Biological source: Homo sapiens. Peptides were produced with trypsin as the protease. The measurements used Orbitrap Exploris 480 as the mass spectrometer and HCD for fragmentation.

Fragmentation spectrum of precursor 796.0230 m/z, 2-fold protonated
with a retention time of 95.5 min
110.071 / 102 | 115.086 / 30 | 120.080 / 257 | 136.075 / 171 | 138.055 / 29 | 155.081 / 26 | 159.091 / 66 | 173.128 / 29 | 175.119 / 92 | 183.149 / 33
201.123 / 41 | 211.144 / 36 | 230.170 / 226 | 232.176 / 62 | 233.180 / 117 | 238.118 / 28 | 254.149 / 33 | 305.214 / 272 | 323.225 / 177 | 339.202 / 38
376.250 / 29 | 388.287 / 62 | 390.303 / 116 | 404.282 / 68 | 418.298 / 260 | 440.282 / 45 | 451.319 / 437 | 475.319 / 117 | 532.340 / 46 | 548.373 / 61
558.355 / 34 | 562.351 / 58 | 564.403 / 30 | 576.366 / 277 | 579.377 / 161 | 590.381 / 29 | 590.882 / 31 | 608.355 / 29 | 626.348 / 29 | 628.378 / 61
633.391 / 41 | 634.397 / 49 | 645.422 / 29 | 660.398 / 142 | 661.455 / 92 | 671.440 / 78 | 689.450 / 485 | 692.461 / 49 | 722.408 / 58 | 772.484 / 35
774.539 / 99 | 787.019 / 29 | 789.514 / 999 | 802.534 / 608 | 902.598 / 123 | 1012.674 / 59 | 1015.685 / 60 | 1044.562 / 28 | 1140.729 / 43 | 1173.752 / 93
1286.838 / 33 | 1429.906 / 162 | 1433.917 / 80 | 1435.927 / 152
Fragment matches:
y1 451.32
y2 579.38
y3 692.46
y4 789.51
y5 902.60
y6 1015.69
y8 1173.75
b1 418.30
b2 475.32
b3 576.37
b4 689.45
b5 802.53
b7 1012.67
b8 1140.73
y2-NH3 562.35
y4-NH3 772.48
b3-H2O 558.36
b4-H2O 671.44
a1 390.30
a3 548.37
a4 661.46
a5 774.54
p-H2O^2+ 787.02
internal LP-CO 183.15
internal LP 211.14
internal PLQ 339.20
whole tag 305.21
Possible peptides:
  [+304.2071]-LGTLLPLQK[+304.2071], probability 99%
Chemical formula: C62[13C]14H133N13[15N]4O18; Calculated mass: 1590.0366 Da; Precursor mass error: -3.2 ppm; Bond coverage: 8 of 8; Protein's organism: Homo sapiens; Residues whose order the peaks leave open: none